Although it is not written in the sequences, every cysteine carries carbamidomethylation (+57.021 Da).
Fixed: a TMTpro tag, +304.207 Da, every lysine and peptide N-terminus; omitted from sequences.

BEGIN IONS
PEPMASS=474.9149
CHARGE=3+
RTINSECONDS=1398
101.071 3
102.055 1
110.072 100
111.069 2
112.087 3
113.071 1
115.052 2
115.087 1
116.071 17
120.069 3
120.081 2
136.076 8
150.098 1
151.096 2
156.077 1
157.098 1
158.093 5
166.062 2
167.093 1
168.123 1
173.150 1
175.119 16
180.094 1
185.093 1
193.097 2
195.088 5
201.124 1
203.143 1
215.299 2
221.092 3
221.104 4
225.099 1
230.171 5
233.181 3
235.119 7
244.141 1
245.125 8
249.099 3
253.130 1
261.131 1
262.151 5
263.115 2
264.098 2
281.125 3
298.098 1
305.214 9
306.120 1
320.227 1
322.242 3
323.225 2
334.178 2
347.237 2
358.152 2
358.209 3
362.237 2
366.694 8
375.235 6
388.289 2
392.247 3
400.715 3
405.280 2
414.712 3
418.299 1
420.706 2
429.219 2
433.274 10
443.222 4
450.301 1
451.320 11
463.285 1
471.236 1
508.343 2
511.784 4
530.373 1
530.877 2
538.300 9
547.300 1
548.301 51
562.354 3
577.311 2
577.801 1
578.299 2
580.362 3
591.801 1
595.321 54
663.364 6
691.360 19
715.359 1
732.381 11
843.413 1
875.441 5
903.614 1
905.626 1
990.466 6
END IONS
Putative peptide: QDE(+14.02)HGYISR
P(correct): 0.90
Modifications: methylation on E3
Theoretical neutral mass: 1421.7224 Da
Measured neutral mass: 1421.723 Da
Order not shown by the fragments: none
Peak labels:
* 175.119 = y1
* 262.151 = y2
* 375.235 = y3
* 538.300 = y4
* 595.321 = y5
* 732.381 = y6
* 366.694 = y6++
* 875.441 = y7
* 990.466 = y8
* 433.274 = b1
* 548.301 = b2
* 691.360 = b3
* 414.712 = b4++
* 443.222 = b5++
* 158.093 = y1-NH3
* 244.141 = y2-H2O
* 245.125 = y2-NH3
* 358.209 = y3-NH3
* 577.311 = y5-H2O
* 578.299 = y5-NH3
* 715.359 = y6-NH3
* 429.219 = y7-H2O++
* 405.280 = a1
* 663.364 = a3
* 167.093 = HG-CO internal
* 193.097 = GY-CO internal
* 195.088 = HG internal
* 201.124 = IS internal
* 221.092 = GY internal
* 253.130 = E(+14.02)H-CO internal
* 263.115 = E(+14.02)H-H2O internal
* 281.125 = E(+14.02)H internal
* 334.178 = GYI internal
* 358.152 = HGY internal
* 471.236 = HGYI internal
* 101.071 = immonium Q
* 110.072 = immonium H
* 112.087 = immonium R-NH3
* 136.076 = immonium Y
* 305.214 = intact tag

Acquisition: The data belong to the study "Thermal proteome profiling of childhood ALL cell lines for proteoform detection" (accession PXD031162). The sample originates from Homo sapiens. Sample conditions: material: cells; health: childhood B cell precursor acute lymphoblastic leukemia; extract: soluble protein after heat treatment; fraction: 55. The peptides result from digestion with trypsin. Fragmentation was carried out by HCD, with Q Exactive HF as the instrument.